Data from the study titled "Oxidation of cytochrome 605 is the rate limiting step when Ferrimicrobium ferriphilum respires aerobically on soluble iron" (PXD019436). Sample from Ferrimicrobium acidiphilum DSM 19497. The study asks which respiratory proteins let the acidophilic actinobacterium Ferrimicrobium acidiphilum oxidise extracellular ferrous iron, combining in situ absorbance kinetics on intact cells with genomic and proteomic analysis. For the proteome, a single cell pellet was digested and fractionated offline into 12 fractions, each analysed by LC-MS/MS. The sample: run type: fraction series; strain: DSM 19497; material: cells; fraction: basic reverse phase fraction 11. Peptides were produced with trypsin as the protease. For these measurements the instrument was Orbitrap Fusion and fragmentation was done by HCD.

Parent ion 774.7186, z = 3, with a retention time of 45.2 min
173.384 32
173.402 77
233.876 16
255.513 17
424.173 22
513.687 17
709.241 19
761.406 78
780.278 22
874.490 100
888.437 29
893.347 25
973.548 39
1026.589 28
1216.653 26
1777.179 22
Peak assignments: b6 = 709.241, y7 = 761.406, b7 = 780.278, y8 = 874.490, b8 = 893.347, y9 = 973.548
Sequence: AMMQ[Deamidated]DMAILTGGQVISEEVGLK
How sure: 0.80